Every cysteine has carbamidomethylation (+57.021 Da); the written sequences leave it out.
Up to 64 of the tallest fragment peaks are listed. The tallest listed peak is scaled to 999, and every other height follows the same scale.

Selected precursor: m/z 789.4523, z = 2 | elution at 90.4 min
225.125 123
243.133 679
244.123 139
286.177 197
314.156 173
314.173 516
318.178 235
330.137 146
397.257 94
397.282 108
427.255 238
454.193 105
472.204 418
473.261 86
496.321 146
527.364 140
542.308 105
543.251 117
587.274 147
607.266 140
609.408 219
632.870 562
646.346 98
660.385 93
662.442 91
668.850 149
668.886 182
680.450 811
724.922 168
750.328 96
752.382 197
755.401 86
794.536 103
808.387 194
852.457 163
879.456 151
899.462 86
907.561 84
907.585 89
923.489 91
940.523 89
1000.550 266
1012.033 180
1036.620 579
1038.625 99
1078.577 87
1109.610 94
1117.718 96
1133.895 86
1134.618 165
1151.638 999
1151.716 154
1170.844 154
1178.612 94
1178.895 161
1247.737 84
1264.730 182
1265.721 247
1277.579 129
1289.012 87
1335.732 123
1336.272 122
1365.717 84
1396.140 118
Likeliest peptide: [Acetyl]-SLALDENIALVLHK
Match confidence: 99%
Modifications: acetylation on the N-terminus
Molecular formula: C71H120N18O22
Calculated monoisotopic mass: 1576.8825 Da
Precursor mass error: +4.8 ppm
Explained intensity: 51%
Cleavages seen: 10 of 13
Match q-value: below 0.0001
Neutral mass: 1576.890 Da
Interpreted peaks:
225.125	b2-H2O
243.133	b2
286.177	a3
314.173	b3
397.257	y3
397.282	IALV internal
427.255	b4
472.204	LDEN internal
496.321	y4
609.408	y5
632.870	y11^2+
680.450	y6
724.922	y13^2+
907.561	y8
1036.620	y9
1134.618	y10-NH3
1151.638	y10
1264.730	y11

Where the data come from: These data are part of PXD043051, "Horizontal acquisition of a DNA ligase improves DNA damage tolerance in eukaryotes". The material is from Adineta vaga. Recorded for this sample: material: whole animal soluble protein extract. The peptides result from digestion with trypsin. The measurements were made on timsTOF Pro.